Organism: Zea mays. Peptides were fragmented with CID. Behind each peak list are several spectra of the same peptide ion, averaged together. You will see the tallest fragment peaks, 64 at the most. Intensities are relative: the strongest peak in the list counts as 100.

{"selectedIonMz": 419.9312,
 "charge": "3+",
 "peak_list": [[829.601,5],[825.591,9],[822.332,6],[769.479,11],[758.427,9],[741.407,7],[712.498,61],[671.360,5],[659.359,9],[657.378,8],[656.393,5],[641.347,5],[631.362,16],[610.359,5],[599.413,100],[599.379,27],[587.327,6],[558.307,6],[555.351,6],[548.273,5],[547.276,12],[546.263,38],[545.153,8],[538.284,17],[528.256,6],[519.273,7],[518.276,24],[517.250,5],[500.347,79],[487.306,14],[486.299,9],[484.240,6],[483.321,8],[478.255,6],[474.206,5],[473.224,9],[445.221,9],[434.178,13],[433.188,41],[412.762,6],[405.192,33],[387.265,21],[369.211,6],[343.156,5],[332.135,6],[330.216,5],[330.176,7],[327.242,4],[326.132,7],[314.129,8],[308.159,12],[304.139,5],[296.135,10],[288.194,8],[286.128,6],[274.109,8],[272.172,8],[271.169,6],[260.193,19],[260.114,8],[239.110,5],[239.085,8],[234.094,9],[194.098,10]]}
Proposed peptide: THGHLLVLVLR
Conf.: 0.99
Modifications: none
Elemental formula: C58H100N18O13
Theoretical neutral mass: 1256.7717 Da
Intensity explained: 60%
Cleavages seen: 8 of 10
Residues whose order the peaks leave open: T1-H2, L10-R11
Fragment matches: 288.194: y2, 387.265: y3, 500.347: y4, 599.413: y5, 712.498: y6, 825.591: y7, 239.110: b2, 296.135: b3, 433.188: b4, 546.263: b5, 659.359: b6, 330.176: b6++, 758.427: b7, 271.169: y2-NH3, 483.321: y4-NH3, 528.256: b5-H2O, 641.347: b6-H2O, 405.192: a4, 518.276: a5, 631.362: a6, 445.221: int(HGHL), 519.273: a5 isotope